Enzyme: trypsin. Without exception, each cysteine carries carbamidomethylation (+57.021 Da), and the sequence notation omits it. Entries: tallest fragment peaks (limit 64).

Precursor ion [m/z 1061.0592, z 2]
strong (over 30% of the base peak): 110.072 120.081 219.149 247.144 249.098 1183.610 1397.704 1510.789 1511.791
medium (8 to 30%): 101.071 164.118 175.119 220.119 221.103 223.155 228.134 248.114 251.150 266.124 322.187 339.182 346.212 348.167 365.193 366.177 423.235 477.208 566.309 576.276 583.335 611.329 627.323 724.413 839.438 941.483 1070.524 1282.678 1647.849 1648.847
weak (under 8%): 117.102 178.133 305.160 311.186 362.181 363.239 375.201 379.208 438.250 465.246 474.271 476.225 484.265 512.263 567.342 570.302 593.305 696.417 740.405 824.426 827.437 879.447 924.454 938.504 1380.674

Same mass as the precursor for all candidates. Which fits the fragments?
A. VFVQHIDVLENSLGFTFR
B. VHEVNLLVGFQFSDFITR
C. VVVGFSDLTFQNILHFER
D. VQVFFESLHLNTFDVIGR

Selected: A, VFVQHIDVLENSLGFTFR. Tally of matched b and y ions: 22 for A, 3 for B, 1 for C and 5 for D.

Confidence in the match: confident
Peak assignments: 101.071 (imm. Q), 110.072 (imm. H), 120.081 (imm. F), 175.119 (y1+), 219.149 (a2+), 223.155 (int HI-CO), 228.134 (int VQ), 247.144 (b2+), 251.150 (int HI), 266.124 (int QH), 305.160 (y2-NH3+), 322.187 (y2+), 346.212 (b3+), 365.193 (int VQH), 366.177 (int HID), 375.201 (int FVQ), 379.208 (int QHI), 423.235 (y3+), 465.246 (int HIDV), 474.271 (b4+), 512.263 (int FVQH), 570.302 (y4+), 583.335 (a5+), 611.329 (b5+), 627.323 (y5+), 696.417 (a6+), 724.413 (b6+), 740.405 (y6+), 824.426 (y14++), 827.437 (y7+), 839.438 (b7+), 879.447 (y15-H2O++), 924.454 (y8-NH3+), 938.504 (b8+), 941.483 (y8+), 1070.524 (y9+), 1183.610 (y10+), 1282.678 (y11+), 1380.674 (y12-NH3+), 1397.704 (y12+), 1510.789 (y13+), 1511.791 (y13+ 13C), 1647.849 (y14+), 1648.847 (y14+ 13C)